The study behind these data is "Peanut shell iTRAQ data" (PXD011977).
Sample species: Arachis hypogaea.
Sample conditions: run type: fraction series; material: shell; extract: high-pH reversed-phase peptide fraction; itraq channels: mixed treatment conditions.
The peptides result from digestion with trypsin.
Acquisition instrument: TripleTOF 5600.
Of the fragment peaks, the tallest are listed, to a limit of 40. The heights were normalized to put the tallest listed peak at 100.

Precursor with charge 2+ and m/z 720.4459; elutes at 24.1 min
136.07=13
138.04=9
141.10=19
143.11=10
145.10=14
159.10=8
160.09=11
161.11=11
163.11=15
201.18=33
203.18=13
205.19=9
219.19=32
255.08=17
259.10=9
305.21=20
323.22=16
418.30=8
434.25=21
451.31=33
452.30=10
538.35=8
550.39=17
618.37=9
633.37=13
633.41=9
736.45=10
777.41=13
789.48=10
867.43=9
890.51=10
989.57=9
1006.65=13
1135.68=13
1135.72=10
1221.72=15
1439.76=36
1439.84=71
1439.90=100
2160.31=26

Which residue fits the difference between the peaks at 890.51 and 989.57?
Here the gap is 99.06, a match for valine (V) with its residue mass of 99.07.

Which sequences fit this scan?
[iTRAQ8plex]-ELTELVK[iTRAQ8plex]
Probability correct: 0.95

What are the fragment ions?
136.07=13 [n/a]
138.04=9 [n/a]
141.10=19 [n/a]
143.11=10 [n/a]
145.10=14 [n/a]
159.10=8 [n/a]
160.09=11 [n/a]
161.11=11 [n/a]
163.11=15 [n/a]
201.18=33 [n/a]
203.18=13 [n/a]
205.19=9 [n/a]
219.19=32 [n/a]
255.08=17 [n/a]
259.10=9 [n/a]
305.21=20 [intact tag]
323.22=16 [n/a]
418.30=8 [n/a]
434.25=21 [b1]
451.31=33 [y1]
452.30=10 [n/a]
538.35=8 [n/a]
550.39=17 [y2]
618.37=9 [n/a]
633.37=13 [n/a]
633.41=9 [n/a]
736.45=10 [n/a]
777.41=13 [b4]
789.48=10 [n/a]
867.43=9 [n/a]
890.51=10 [b5]
989.57=9 [b6]
1006.65=13 [y6]
1135.68=13 [n/a]
1135.72=10 [n/a]
1221.72=15 [n/a]
1439.76=36 [n/a]
1439.84=71 [n/a]
1439.90=100 [n/a]
2160.31=26 [n/a]

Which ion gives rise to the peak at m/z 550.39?
That's y2 at m/z 550.39, in other words the last 2 residues (VK), charge 1+.

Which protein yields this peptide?
18 kDa Sin3-associated polypeptide (Ahy_A02g006150, A0A445E8Z9), residues 83 to 89; number of other genes with the same peptide: 1.